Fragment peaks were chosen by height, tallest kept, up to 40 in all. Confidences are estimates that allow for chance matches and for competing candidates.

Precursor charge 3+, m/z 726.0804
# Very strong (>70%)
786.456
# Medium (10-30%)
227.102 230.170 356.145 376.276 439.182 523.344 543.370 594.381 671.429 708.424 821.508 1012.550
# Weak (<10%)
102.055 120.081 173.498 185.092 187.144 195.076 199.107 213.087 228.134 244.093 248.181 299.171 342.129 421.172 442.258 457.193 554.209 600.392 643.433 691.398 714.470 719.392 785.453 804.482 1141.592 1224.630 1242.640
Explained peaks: imm. E (102.055), imm. F (120.081), int. DP-CO (185.092), int. PE-CO (199.107), int. DP (213.087), int. PE (227.102), int. LN (228.134), whole tag (230.170), int. GAD (244.093), int. LNA (299.171), int. DPE (342.129), int. PEE (356.145), y1 (376.276), b6 2+ (442.258), int. PEET (457.193), y2 (523.344), b2 (543.370), y3 (594.381), b3 (600.392), a4 (643.433), b4 (671.429), y4-NH3 (691.398), y4 (708.424), b5 (786.456), y5-NH3 (804.482), y5 (821.508), b7 (1012.550), b8 (1141.592), b9-H2O (1224.630), b9 (1242.640)
Sequences that fit:
1) (tmt)-LK(lac)GADPEETILNAFK(tmt) | 0.75
2) none of these | 0.25
Measured neutral mass: 2175.219 Da

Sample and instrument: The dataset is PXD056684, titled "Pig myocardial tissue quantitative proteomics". Organism: Sus scrofa domesticus. Conditions of this sample: strain: Large White; material: myocardial tissue. Protease used: trypsin. Precursors were fragmented using HCD; instrument: Orbitrap Fusion.